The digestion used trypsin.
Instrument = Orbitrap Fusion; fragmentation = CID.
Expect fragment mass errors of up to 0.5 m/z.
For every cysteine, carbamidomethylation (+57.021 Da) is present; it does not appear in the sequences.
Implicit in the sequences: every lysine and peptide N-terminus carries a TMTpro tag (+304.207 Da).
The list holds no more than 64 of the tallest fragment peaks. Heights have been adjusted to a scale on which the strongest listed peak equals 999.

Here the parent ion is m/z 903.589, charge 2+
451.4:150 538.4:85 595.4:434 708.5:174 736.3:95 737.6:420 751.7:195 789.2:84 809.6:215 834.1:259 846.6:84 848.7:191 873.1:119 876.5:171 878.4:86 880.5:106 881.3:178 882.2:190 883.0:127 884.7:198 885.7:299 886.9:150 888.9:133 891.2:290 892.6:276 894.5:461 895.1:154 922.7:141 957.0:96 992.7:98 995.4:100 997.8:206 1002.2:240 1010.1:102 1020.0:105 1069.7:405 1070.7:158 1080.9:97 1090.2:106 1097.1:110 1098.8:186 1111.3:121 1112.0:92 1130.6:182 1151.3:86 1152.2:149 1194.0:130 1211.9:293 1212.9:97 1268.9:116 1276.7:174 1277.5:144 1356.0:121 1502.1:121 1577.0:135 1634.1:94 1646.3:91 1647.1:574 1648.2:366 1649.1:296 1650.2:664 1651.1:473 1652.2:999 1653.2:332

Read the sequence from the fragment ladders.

The 2+ precursor ion, m/z 903.589, has neutral mass 1805.163 Da.

y series, reading in from the C-terminus, initial value water plus a proton (19.018):
y1 451.4: +432.4 = K(+304.21)
y2 538.4: +87.0 = S
y3 595.4: +57.0 = G
y4 708.5: +113.1 = L/I
y5 809.6: +101.1 = T
y6 922.7: +113.1 = L/I
y7 1069.7: +147.0 = F
Between the last y ion and the whole peptide (MH+): 736.5 = K(+304.21) with the terminal +304.21

From a start of one proton (1.007), the b ions read from the N-terminal end:
b1 737.6: +736.6 = K(+304.21) with the terminal +304.21
b2 884.7: +147.1 = F
b3 997.8: +113.1 = L/I
b4 1098.8: +101.0 = T
b5 1211.9: +113.1 = L/I
b6 1268.9: +57.0 = G
b7 1356.0: +87.1 = S
From the final b ion to the full peptide (MH+, water subtracted): 432.2 = K(+304.21)

With a calculated mass of 1805.160 Da, KFLTLGSK is the matched peptide. The masses do not tell L from I, so that choice is not read from the ladders.

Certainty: 99%
Annotated peaks:
ion	m/z
y1	451.4
y2	538.4
y3	595.4
y4	708.5
b1	737.6
y5	809.6
b2	884.7
parent-H2O^2	894.5
y6	922.7
b3	997.8
y7	1069.7
y7 M+1	1070.7
b4	1098.8
b5-H2O	1194.0
b5	1211.9
b5 M+1	1212.9
b6	1268.9
b7	1356.0